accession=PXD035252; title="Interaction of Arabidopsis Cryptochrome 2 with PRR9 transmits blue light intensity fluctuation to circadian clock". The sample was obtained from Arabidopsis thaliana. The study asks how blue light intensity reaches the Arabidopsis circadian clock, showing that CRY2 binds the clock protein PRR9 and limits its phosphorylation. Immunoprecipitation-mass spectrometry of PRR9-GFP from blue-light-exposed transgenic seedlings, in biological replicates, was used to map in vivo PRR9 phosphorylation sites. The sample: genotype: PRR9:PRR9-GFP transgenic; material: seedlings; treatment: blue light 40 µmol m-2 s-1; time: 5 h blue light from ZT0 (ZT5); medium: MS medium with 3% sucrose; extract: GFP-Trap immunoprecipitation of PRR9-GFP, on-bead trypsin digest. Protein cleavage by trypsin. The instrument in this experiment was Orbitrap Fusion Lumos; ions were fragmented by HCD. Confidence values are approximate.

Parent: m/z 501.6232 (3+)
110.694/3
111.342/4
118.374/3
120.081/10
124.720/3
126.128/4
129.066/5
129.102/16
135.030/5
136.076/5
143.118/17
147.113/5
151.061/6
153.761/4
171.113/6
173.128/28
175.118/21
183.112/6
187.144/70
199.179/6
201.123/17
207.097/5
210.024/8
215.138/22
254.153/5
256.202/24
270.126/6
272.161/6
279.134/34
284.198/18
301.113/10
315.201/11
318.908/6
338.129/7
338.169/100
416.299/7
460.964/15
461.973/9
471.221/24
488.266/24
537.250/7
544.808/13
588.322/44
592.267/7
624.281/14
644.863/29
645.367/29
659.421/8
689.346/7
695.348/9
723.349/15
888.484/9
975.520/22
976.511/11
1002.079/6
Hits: {"TLISISNDKDLKR": 0.99}
Mods: none
Formula: C64H115N19O22
Intensity explained: 37%
Residues whose order the peaks leave open: T1-L2, N7-D8, K9-D10, L11-K12
Interpreted peaks: 175.118 -> y1; 187.144 -> a2; 215.138 -> b2; 416.299 -> y3; 488.266 -> y8^2; 544.808 -> y9^2; 588.322 -> y10^2; 644.863 -> y11^2; 645.367 -> y11^2 M+1; 659.421 -> y5; 888.484 -> y7; 975.520 -> y8